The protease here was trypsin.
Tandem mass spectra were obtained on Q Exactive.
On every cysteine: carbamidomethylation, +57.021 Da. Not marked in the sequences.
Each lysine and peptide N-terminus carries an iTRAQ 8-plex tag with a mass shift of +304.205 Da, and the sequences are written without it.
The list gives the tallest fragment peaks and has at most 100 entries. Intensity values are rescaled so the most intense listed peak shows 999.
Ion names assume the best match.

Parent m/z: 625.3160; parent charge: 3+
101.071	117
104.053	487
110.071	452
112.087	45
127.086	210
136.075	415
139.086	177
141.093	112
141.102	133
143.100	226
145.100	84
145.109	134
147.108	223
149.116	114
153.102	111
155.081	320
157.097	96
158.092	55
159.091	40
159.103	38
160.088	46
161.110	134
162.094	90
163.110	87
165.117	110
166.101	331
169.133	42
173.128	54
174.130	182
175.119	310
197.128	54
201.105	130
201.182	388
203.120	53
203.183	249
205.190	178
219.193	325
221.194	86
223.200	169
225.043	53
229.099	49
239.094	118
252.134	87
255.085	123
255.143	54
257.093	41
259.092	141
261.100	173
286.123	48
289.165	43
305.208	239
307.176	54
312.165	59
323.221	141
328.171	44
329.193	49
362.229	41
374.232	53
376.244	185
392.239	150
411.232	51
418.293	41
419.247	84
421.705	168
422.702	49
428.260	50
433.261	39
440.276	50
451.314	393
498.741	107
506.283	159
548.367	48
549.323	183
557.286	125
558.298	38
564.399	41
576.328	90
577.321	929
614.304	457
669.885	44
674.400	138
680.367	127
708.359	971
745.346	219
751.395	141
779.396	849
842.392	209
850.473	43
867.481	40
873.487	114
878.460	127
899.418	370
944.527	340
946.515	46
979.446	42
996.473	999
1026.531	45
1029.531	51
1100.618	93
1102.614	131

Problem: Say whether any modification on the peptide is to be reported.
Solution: No, none to report.

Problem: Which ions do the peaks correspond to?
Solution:
mz,ion
104.05,immonium M
112.09,immonium R-NH3
127.09,internal PG-CO
155.08,internal PG
158.09,y1-NH3
169.13,internal VP-CO
175.12,y1
197.13,internal VP
201.11,internal PM-CO
229.10,internal PM
252.13,internal PGP
255.14,y2-NH3
286.12,internal GPM
305.21,tag ion
312.17,y3-NH3
329.19,y3
392.24,b1
421.71,y8++
498.74,y10++
506.28,b3
549.32,a4
557.29,y5
577.32,b4
614.30,y6
680.37,a5
708.36,b5
745.35,y7
779.40,b6
842.39,y8
850.47,a7
878.46,b7
899.42,y9
979.45,y10-NH3
996.47,y10

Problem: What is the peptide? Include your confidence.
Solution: {"SGGAMAVPGPMGPMGPR": 0.99}

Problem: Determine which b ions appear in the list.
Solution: b1, b3, b4, b5, b6 and b7.